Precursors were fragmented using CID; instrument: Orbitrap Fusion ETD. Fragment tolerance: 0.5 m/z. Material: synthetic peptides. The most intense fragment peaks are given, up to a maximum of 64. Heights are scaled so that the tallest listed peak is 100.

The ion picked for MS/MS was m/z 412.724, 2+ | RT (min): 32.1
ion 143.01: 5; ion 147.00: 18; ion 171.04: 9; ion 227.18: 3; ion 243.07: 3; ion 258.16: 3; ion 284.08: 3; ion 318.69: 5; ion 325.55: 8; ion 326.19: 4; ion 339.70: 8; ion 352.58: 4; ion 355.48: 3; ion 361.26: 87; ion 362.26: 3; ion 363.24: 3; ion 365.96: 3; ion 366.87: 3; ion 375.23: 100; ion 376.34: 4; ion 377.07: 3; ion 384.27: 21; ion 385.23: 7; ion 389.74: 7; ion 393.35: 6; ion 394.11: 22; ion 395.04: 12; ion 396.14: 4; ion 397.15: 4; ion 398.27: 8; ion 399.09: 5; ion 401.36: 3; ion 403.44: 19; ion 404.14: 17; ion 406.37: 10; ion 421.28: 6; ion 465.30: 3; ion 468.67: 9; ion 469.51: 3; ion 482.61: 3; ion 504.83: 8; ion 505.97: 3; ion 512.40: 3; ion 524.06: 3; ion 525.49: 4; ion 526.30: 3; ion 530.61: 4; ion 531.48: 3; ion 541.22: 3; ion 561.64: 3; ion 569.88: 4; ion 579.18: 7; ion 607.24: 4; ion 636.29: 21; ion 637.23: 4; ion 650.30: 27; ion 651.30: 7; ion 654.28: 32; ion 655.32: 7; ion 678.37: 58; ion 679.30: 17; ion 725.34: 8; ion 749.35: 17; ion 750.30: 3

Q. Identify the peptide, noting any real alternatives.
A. VALHWAAG
Estimated confidence: very high

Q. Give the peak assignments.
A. 147.00 [y2] | 404.14 [y4] | 541.22 [y5] | 654.28 [y6] | 725.34 [y7] | 171.04 [b2] | 284.08 [b3] | 421.28 [b4] | 607.24 [b5] | 678.37 [b6] | 339.70 [b6++] | 749.35 [b7] | 375.23 [b7++] | 636.29 [y6-H2O] | 143.01 [a2] | 650.30 [a6] | 637.23 [y6-H2O isotope] | 655.32 [y6 isotope] | 679.30 [b6 isotope] | 750.30 [b7 isotope]

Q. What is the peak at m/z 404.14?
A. That's y4 at m/z 404.14, in other words the last 4 residues (WAAG), charge 1+.

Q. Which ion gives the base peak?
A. m/z 375.23 is identified as b7++, representing the first 7 residues (VALHWAA), charge 2+.

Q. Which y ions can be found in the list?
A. y2, y4, y5, y6 and y7.